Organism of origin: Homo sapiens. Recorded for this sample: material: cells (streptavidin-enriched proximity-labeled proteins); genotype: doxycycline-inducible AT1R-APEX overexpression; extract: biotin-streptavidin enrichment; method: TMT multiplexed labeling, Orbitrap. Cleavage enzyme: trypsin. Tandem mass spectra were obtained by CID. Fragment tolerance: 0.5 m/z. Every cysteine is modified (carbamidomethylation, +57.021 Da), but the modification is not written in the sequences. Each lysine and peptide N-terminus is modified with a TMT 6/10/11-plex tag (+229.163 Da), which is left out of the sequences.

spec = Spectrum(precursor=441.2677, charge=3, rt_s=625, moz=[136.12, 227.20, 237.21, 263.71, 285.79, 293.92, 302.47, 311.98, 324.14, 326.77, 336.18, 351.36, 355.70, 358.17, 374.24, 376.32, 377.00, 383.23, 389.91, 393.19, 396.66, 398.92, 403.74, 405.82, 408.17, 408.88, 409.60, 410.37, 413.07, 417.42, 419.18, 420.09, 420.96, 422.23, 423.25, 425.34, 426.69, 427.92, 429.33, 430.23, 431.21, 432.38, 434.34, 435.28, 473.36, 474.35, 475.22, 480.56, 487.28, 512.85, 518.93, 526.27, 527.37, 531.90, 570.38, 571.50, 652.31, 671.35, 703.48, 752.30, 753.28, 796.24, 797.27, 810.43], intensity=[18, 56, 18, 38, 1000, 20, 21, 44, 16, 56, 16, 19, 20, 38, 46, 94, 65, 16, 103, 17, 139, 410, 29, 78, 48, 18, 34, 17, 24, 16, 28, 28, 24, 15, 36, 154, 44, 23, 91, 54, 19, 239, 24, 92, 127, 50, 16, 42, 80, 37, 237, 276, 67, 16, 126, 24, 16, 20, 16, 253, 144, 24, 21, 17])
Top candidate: QPAPEPPK
Conf.: very high
Modified residues: only the fixed ones
Theoretical neutral mass: 1320.7807 Da
Precursor error: +0.4 ppm
Matched intensity: 59%
From protein: Serine/arginine repetitive matrix protein 2 (SRRM2, Q9UQ35)
Protein positions: 162-169
Taxon: Homo sapiens
Residues the ladder does not order: Q1-P2, P4-E5
Ion assignments:
ion	m/z
y3^2	285.79
y1	376.32
y5-H2O^2	389.91
y5^2	398.92
b6^2 or y6-H2O^2	425.34
y6^2	434.34
precursor-H2O^3	435.28
y2	473.36
y2 M+1	474.35
b3	526.27
b3 M+1	527.37
y3	570.38
y3 M+1	571.50
b5	752.30
b5 M+1	753.28